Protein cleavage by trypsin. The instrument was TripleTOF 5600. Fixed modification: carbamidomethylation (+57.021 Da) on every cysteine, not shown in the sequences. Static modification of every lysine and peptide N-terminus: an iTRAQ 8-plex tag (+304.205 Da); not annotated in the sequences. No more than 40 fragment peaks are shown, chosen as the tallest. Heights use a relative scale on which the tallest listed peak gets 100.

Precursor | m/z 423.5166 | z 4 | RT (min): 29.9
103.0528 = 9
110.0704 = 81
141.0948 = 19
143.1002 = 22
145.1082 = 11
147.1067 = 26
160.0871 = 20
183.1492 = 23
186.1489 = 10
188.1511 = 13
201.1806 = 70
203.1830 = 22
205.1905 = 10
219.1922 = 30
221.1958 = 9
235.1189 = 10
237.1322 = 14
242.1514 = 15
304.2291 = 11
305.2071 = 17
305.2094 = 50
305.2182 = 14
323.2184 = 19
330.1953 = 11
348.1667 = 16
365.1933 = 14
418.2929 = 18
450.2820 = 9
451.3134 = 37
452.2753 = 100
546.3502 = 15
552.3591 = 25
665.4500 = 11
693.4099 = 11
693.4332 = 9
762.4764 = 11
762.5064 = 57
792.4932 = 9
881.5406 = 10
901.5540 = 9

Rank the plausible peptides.
1. FIQVHPITK (0.99)

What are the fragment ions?
451.31 (y1 +K), 552.36 (y2 +T), 665.45 (y3 +I), 762.51 (y4 +P), 450.28 (y5²⁺ +H), 452.28 (b1 +F), 693.43 (b3 +IQ), 792.49 (b4 +V), 881.54 (y5-H2O), 365.19 (int QVH), 110.07 (imm H), 305.21 (cleaved tag)

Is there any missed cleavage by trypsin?
The peptide contains none.

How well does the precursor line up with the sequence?
Since the calculated m/z is 423.5171, the error works out to -1.1 ppm.

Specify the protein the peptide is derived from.
RNA-binding protein 12 (Rbm12, Q8R4X3), residues 499 to 507 (other genes whose proteins hold it: 2).

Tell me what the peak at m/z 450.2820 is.
The peak at m/z 450.2820 is assigned to y5²⁺, which represents the last 5 residues (HPITK), charge 2+.